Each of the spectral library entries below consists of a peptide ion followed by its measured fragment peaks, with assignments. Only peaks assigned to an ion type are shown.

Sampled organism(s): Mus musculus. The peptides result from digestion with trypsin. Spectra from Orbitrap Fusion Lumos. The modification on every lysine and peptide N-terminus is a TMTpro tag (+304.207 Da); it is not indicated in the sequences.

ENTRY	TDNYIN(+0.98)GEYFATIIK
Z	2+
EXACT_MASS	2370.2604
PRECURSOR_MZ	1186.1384
ProductMz    height     label
-----------------------------
 1460.797        19       y10
 1345.761        18        y9
 1212.567        24        b8
 1026.507        51        b6
  996.638        10        y6
  911.480        65        b5
  798.397        70        b4
  778.537        20        y4
  770.398        30        a4
  677.484        20        y3
  635.333        29        b3
  564.405        68        y2
  521.289        64        b2
  451.320       100        y1
  406.261        17        b1
  305.213        12 cleaved tag
  136.075        12     imm Y
//
Confidence: very high, 99%

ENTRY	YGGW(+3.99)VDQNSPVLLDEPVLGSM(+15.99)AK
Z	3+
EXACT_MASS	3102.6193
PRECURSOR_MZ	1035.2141
ProductMz    height     label
-----------------------------
 1511.753        12       b11
 1394.664        17   b10-H2O
 1315.624        88        b9
 1302.720        13 y10-CH4SO
 1298.607        23    b9-NH3
 1297.611        12    b9-H2O
 1287.628        16        a9
 1228.593        39        b8
 1187.699        15  y9-CH4SO
 1122.652        54        y8
 1114.551        43        b7
 1058.653        59  y8-CH4SO
  986.492        67        b6
  926.530        37        y6
  871.464        74        b5
  862.531        39  y6-CH4SO
  813.446        87        y5
  772.396        77        b4
  749.449       100  y5-CH4SO
  692.426        28  y4-CH4SO
  669.393        17        y3
  605.393        18  y3-CH4SO
  582.321        17        b3
  561.828        14      y8^2
  538.324        15 int. PVLLD
  525.300        18        b2
  522.358        77        y2
  468.279        43        b1
  451.320        74        y1
  445.169        11 int. DQNS
  441.198        10 int. DEPV
  440.283        17        a1
  423.297        11 int. PVLL
  397.246         9 int. SPVL
  342.204        10  int. LLD
  310.213        38  int. PVL
  305.215        18 cleaved tag
  284.161        19  int. SPV
  244.093         9   int. DQ
  197.128        77   int. PV
  169.133        92 int. PV-CO
//
Confidence: high, 90%

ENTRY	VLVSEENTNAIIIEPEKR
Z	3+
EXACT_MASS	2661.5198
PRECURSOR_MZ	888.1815
ProductMz    height     label
-----------------------------
 1831.018         5       y13
 1701.982        11       y12
 1486.890        13       y10
 1474.809         5       b11
 1372.844        21        y9
 1361.722        42       b10
 1344.704        10   b10-NH3
 1301.810        30        y8
 1272.677         8    b9-H2O
 1188.727        70        y7
 1176.644        27        b8
 1158.632        15    b8-H2O
 1075.637        55        y6
  961.552        36        b6
  944.549         9    y5-H2O
  833.515        96        y4
  832.510        28        b5
  816.490        18    y4-NH3
  814.501         6    b5-H2O
  703.467        22        b4
  685.457         6    b4-H2O
  616.435        71        b3
  607.420        37        y2
  590.395         5    y2-NH3
  588.443         5        a3
  517.366        52        b2
  404.282       100        b1
  376.287        33        a1
  346.125         6  int. SEE
  305.214        38 cleaved tag
  216.097         8   int. NT
  175.118        15        y1
//
Confidence: very high, 99%